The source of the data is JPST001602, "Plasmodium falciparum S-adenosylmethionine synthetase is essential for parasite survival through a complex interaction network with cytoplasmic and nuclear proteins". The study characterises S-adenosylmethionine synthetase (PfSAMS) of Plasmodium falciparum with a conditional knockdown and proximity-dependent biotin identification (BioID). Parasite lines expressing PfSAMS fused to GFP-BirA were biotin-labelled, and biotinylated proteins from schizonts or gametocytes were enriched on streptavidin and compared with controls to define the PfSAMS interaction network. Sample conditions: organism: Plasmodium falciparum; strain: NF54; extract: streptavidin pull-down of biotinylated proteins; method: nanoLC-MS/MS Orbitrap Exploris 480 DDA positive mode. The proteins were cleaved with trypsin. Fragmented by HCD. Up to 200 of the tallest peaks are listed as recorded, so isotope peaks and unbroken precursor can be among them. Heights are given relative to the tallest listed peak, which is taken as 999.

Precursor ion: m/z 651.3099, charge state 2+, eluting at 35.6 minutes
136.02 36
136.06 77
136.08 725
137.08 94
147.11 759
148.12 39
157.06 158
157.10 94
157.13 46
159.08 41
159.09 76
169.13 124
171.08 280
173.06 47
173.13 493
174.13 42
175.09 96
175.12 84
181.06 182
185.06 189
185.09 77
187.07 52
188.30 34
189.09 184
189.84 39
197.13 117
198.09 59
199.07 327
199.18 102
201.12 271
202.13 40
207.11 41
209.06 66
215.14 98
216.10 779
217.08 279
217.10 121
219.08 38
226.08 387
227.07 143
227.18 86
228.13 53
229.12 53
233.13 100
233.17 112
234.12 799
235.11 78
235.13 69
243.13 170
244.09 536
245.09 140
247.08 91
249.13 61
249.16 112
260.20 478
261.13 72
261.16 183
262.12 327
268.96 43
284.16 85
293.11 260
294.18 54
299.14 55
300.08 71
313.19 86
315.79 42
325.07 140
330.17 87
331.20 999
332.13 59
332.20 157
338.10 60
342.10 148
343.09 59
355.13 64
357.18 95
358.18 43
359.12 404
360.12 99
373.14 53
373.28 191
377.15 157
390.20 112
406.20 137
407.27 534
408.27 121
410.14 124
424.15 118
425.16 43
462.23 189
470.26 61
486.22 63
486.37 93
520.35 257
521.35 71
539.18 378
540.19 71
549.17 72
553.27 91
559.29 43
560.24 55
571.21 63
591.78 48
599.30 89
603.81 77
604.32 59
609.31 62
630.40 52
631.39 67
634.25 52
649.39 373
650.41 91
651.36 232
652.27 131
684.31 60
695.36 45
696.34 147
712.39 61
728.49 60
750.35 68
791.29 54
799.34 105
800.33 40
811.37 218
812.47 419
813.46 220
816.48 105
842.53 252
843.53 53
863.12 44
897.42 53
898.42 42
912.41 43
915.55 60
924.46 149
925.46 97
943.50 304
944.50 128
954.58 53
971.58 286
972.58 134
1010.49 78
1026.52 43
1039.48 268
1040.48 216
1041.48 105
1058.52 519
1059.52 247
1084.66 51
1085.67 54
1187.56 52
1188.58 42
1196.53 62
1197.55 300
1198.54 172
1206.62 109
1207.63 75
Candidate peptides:
1. NEDMYEIFLK | secure
Molecular formula: C59H88N12O19S | Calculated monoisotopic mass: 1300.6009 Da | Cleavages seen: 8 of 9 | Residues whose order the peaks leave open: M4-Y5
Fragment annotation:
| m/z | ion |
|---|---|
| 136.08 | immonium Y |
| 137.08 | immonium Y isotope |
| 147.11 | y1+ |
| 148.12 | y1+ isotope |
| 216.10 | a2+ |
| 217.10 | a2+ isotope |
| 226.08 | b2-H2O+ |
| 227.07 | b2-NH3+ |
| 244.09 | b2+ |
| 245.09 | b2+ isotope |
| 260.20 | y2+ |
| 342.10 | b3-NH3+ |
| 359.12 | b3+ |
| 360.12 | b3+ isotope |
| 390.20 | int. EIF |
| 406.20 | int. YEI |
| 407.27 | y3+ |
| 408.27 | y3+ isotope |
| 410.14 | int. DMY |
| 424.15 | int. MYE |
| 425.16 | int. MYE isotope |
| 520.35 | y4+ |
| 539.18 | int. EDMY |
| 540.19 | int. EDMY isotope |
| 553.27 | int. YEIF |
| 649.39 | y5+ |
| 943.50 | y7+ |
| 944.50 | y7+ isotope |
| 1058.52 | y8+ |
| 1059.52 | y8+ isotope |
| 1187.56 | y9+ |